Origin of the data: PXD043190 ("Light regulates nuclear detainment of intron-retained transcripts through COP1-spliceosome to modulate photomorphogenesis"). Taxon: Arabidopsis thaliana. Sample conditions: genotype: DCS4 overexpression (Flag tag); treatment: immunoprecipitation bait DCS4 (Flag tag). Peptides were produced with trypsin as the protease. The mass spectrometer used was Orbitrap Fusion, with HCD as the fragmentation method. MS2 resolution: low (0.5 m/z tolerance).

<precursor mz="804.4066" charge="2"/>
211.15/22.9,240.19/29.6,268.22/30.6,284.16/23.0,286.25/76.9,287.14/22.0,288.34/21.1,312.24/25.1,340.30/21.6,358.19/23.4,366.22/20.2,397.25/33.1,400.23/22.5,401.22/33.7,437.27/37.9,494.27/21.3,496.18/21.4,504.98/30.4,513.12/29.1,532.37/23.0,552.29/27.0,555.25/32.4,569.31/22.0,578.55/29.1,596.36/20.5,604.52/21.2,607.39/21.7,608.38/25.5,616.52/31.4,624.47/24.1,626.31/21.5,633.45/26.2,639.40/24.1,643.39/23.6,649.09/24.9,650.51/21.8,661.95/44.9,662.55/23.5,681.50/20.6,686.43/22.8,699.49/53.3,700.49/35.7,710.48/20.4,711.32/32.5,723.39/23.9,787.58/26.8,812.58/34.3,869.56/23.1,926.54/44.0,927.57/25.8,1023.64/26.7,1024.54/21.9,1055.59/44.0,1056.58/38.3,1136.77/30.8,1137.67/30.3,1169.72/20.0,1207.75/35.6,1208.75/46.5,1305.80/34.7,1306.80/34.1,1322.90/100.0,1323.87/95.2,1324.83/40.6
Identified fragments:
ion	m/z
y3	286.25
y4	401.22
b3	268.22
b4	397.25
b6	624.47
b9	1023.64
b10	1136.77
b11	1207.75
b11++	604.52
b13++	710.48
b5-NH3	494.27
b6-NH3	607.39
b8-NH3	869.56
a3	240.19
a6	596.36
b12++ or y12-H2O++	661.95
b9 iso1	1024.54
Rank 1: GPIENLFDHIADPVA
Match confidence: 0.50
Competing matches: GPIENLFDHLADPVA, 0.50
Observed mass: 1606.799 Da